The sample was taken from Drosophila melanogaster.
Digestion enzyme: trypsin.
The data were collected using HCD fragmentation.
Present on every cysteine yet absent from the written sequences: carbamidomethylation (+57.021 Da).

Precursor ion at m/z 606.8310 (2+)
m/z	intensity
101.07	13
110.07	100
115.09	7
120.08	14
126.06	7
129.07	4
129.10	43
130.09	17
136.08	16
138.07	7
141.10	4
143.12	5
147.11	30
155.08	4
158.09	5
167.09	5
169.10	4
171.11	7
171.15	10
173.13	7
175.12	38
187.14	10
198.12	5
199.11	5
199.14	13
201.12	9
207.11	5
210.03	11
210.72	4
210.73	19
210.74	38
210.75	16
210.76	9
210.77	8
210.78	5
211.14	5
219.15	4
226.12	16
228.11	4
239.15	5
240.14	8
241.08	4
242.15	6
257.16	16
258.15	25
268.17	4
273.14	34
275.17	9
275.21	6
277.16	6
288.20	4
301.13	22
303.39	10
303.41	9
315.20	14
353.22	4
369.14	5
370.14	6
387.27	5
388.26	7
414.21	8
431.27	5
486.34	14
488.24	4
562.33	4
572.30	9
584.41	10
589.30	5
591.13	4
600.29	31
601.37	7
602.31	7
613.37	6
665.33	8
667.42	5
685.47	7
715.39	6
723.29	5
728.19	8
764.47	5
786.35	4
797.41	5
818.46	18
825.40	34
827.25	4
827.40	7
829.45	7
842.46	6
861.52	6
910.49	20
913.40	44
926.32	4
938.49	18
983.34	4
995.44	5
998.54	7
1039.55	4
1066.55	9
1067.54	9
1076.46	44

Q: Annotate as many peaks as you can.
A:
101.07 → immonium Q
129.10 → y1-H2O
130.09 → y1-NH3
147.11 → y1
257.16 → y2-H2O
258.15 → y2-NH3
275.17 → y2
388.26 → y3
414.21 → b3
572.30 → a4
600.29 → b4
613.37 → y5
797.41 → a6
825.40 → b6
910.49 → a7
938.49 → b7
1066.55 → b8

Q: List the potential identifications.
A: REQWPQIQK
Confidence: 0.95